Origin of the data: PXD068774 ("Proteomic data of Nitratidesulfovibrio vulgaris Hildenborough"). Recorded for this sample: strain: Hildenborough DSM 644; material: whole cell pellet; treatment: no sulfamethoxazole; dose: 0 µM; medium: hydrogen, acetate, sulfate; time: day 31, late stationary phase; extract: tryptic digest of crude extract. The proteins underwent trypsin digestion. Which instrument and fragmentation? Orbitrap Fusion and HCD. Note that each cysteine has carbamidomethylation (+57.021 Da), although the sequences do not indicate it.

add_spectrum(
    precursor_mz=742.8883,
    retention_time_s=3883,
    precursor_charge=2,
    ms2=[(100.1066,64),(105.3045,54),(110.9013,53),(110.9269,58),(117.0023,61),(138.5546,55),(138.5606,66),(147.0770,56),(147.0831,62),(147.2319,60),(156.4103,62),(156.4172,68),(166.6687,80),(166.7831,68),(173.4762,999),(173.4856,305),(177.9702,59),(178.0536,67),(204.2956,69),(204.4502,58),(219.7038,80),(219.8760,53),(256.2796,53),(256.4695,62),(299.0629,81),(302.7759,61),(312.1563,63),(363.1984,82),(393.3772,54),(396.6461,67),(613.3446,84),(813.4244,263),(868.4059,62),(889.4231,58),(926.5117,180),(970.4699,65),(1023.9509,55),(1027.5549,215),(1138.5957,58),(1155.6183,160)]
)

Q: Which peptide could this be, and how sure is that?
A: DTIQTIAEHISTR, 99%

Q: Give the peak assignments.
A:
312.1563: b3-H2O
363.1984: y3
613.3446: y5
813.4244: y7
926.5117: y8
1027.5549: y9
1138.5957: y10-NH3
1155.6183: y10

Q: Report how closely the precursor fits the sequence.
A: Theoretical m/z = 742.8888, thus error = -0.7 ppm.

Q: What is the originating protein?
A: Membrane protein, putative (DVU_3296, Q725X8), residues 6 to 18.

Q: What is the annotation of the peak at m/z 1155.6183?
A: The peak at m/z 1155.6183 is assigned to y10, which represents the last 10 residues (QTIAEHISTR), charge 1+.